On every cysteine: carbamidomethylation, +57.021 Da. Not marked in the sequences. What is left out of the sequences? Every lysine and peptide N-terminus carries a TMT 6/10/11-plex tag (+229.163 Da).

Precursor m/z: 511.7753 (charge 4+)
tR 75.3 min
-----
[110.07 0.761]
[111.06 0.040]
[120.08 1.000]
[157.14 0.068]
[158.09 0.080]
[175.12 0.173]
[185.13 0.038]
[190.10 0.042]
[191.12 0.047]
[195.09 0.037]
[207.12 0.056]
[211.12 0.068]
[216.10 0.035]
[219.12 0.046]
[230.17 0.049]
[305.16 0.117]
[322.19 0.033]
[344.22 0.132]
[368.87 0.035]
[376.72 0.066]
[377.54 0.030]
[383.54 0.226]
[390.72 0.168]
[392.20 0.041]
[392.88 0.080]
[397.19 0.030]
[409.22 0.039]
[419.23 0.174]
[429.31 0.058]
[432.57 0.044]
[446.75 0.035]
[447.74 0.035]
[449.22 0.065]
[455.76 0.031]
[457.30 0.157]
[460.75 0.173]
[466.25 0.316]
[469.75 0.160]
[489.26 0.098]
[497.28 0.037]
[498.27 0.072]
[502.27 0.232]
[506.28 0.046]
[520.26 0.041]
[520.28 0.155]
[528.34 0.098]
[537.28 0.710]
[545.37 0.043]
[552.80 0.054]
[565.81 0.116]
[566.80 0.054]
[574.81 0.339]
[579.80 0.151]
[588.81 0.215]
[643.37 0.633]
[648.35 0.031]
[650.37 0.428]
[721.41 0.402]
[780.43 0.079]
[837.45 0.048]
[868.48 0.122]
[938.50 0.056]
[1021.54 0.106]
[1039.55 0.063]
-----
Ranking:
* NLADHGTTHFAIAGSFR (99%)
Elemental formula: C88[13C]4H139N26[15N]O26; Bond coverage: 16 of 16; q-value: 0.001; Organism: Desulfitobacterium hafniense; Neutral mass: 2043.072 Da; Residues whose order the peaks leave open: none
Assigned peaks: 110.07 = immonium H; 120.08 = immonium F; 157.14 = int. LA-CO; 158.09 = y1-NH3; 175.12 = y1; 185.13 = int. LA; 191.12 = int. FA-CO; 195.09 = int. HG; 216.10 = int. AGS; 219.12 = int. FA; 230.17 = tag ion; 305.16 = y2-NH3; 322.19 = y2; 344.22 = b1; 390.72 = b5^2+; 392.20 = y3-NH3; 392.88 = b9^3+; 397.19 = int. HGTT; 409.22 = y3; 419.23 = b6^2+; 429.31 = a2; 449.22 = y4-NH3; 457.30 = b2; 460.75 = b7-H2O^2+; 466.25 = y4; 469.75 = b7^2+; 520.26 = y5-NH3; 520.28 = b8^2+; 528.34 = b3; 537.28 = y5; 579.80 = b9-H2O^2+; 588.81 = b9^2+; 643.37 = b4; 650.37 = y6; 721.41 = y7; 780.43 = b5; 837.45 = b6; 868.48 = y8; 938.50 = b7; 1021.54 = b8-H2O; 1039.55 = b8

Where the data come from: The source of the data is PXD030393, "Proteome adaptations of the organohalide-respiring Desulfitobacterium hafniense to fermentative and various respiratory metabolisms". Sampled organism(s): Desulfitobacterium hafniense DCB-2. Conditions of this sample: strain: DCB-2; material: cells; extract: OFF-Gel peptide fraction; fraction: 10. The peptides result from digestion with trypsin. Tandem mass spectra were obtained on Orbitrap Fusion Lumos by means of HCD fragmentation.